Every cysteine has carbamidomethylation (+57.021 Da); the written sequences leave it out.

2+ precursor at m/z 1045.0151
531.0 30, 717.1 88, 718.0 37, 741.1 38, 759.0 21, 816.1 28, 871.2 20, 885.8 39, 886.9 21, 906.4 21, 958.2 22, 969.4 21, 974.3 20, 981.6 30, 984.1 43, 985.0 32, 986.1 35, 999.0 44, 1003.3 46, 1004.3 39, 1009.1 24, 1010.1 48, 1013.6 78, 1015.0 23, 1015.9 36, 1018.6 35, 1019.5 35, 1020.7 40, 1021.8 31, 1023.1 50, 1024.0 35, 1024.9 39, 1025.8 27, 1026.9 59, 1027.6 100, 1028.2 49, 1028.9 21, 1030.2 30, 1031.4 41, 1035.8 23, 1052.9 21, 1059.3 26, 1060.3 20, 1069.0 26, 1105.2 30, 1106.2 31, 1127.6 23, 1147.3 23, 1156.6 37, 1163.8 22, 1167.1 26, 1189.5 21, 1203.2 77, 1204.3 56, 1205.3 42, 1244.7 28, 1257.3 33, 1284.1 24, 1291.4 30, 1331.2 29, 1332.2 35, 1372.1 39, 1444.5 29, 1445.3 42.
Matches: unassigned

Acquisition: The peptides result from digestion with trypsin. Fragmented by CID. Fragment masses are of low resolution, good to about 0.5 m/z.